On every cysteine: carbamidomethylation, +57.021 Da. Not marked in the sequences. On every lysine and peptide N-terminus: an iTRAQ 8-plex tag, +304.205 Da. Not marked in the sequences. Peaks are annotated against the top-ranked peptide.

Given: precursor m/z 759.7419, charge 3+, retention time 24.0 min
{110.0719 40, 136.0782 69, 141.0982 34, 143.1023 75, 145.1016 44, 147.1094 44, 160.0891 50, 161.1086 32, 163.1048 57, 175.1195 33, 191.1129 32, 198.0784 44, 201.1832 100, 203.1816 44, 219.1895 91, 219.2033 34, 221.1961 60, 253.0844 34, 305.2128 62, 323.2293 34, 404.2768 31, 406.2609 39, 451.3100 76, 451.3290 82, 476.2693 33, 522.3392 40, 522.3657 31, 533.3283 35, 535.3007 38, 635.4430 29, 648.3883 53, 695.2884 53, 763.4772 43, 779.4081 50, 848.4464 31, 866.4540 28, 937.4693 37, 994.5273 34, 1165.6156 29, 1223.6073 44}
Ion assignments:
y1: 451.3100
y2: 522.3657
y3: 635.4430
b1: 406.2609
b2: 535.3007
b3: 648.3883
b5: 866.4540
b7: 994.5273
b9: 1223.6073
b5-H2O: 848.4464
imm. Y: 136.0782
intact tag: 305.2128
Hits:
1. TELMSAGTQYQQLAK	0.99
Modifications: only the fixed ones | Error: -11.3 ppm | Matched intensity: 29% | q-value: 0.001 | Taxon: Arachis hypogaea | Neutral mass: 2276.204 Da | Residues whose order the peaks leave open: M4-S5, A6-G7, T8-Q9, Y10-Q12

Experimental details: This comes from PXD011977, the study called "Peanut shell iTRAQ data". The sample was obtained from Arachis hypogaea. Recorded for this sample: run type: fraction series; material: shell; extract: high-pH reversed-phase peptide fraction; itraq channels: mixed treatment conditions. Protein digestion was performed with trypsin. Data acquired on TripleTOF 5600.